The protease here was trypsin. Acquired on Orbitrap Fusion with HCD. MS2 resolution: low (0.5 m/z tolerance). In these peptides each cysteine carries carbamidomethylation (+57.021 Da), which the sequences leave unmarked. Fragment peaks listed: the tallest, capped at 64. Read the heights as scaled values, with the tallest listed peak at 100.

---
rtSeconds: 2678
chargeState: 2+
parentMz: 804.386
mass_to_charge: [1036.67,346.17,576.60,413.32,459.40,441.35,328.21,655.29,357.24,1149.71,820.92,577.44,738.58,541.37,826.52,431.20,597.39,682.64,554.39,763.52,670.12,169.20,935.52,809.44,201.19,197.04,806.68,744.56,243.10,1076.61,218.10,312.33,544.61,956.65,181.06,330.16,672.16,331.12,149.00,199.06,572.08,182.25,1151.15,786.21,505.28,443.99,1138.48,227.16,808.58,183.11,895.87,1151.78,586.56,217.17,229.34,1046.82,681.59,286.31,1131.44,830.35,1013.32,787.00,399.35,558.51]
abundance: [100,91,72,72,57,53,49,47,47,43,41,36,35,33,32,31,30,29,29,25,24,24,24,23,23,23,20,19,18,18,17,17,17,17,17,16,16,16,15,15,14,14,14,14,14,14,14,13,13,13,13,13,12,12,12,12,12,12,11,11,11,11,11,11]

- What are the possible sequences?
  ESEIITETEADTAAK (confident, 99%)

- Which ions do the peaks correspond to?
  1036.67 y10 | 346.17 b3 | 576.60 y6 | 459.40 b4 | 441.35 b4-H2O | 328.21 b3-H2O | 1149.71 y11 | 577.44 y6 13C | 554.39 b5-H2O | 935.52 y9 | 201.19 y2-NH3 | 806.68 y8 | 218.10 y2 | 199.06 b2-H2O | 505.28 y5 | 217.17 b2 | 558.51 y6-H2O

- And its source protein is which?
  Putative flagellar FlbT family protein (TK0001_4874, A0A1P8QJ38), residues 40 to 54; number of other genes with the same peptide: 1.

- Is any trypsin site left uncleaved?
  Missed sites: 0.